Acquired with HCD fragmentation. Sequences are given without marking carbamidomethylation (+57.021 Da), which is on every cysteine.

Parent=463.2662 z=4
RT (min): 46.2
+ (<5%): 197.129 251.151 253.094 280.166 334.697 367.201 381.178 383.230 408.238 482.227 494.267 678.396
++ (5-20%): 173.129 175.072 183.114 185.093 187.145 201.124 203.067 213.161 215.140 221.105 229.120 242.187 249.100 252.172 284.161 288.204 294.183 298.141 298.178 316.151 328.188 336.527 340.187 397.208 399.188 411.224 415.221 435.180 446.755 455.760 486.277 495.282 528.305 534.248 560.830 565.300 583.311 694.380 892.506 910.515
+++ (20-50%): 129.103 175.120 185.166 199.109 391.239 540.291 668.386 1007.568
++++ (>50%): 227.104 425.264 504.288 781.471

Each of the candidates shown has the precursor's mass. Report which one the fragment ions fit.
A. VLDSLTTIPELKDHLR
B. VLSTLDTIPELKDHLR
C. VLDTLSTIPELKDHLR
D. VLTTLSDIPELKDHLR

A - VLDSLTTIPELKDHLR. b and y ion matches: 18 for A, 15 for B, 16 for C and 15 for D.

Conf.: 99%
Ion assignments:
  504.288 y8^2
  425.264 y3
  781.471 y6
  227.104 PE internal
  540.291 y4
  1007.568 y8
  199.109 PE-CO internal
  668.386 y5
  185.166 a2
  175.120 y1
  391.239 y6^2
  298.141 LDS-H2O internal
  446.755 y7-H2O^2
  910.515 y7
  187.145 LT-CO internal
  340.187 IPE internal
  213.161 b2
  336.527 y8^3
  288.204 y2
  415.221 b4
  203.067 DS internal
  316.151 LDS internal
  201.124 SL internal
  173.129 SL-CO internal
  495.282 y8-H2O^2
  183.114 SL-H2O internal
  242.187 LK internal
  328.188 b3
  455.760 y7^2
  397.208 b4-H2O
  229.120 LD internal
  528.305 b5
  215.140 LT internal
  583.311 PELKD internal
  560.830 y9^2
  175.072 DS-CO internal
  892.506 y7-H2O
  197.129 LT-H2O internal
  253.094 DH internal
  334.697 y5^2
  251.151 HL internal
  408.238 y3-NH3